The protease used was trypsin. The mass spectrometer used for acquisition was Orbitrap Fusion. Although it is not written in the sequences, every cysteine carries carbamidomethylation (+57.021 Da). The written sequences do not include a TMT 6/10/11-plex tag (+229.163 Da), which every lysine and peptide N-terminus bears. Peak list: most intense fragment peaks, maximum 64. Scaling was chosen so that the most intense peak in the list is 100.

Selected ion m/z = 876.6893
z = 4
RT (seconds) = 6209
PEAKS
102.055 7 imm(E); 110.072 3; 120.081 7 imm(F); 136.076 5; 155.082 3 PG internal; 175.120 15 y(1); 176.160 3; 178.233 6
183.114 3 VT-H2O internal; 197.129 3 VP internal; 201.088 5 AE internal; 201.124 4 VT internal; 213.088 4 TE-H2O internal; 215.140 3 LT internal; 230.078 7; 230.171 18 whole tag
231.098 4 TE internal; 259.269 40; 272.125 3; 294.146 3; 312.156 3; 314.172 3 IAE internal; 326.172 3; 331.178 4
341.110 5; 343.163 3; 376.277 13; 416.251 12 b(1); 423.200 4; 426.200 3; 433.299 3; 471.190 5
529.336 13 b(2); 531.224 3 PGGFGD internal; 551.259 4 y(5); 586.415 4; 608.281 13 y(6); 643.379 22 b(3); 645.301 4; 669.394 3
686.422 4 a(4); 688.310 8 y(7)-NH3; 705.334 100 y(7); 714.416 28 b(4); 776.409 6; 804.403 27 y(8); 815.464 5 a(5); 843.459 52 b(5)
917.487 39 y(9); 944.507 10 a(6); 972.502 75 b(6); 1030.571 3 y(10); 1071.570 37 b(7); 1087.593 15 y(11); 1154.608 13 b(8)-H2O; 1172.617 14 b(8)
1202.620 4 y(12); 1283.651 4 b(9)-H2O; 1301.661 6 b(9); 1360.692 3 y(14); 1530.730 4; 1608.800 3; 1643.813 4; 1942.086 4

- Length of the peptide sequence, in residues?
  31 residues long.

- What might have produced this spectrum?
  * WINAEEVTENNIAELTSGTDGIIVPGGFGDR	secure

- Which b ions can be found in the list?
  b1, b2, b3, b4, b5, b6, b7, b8 and b9.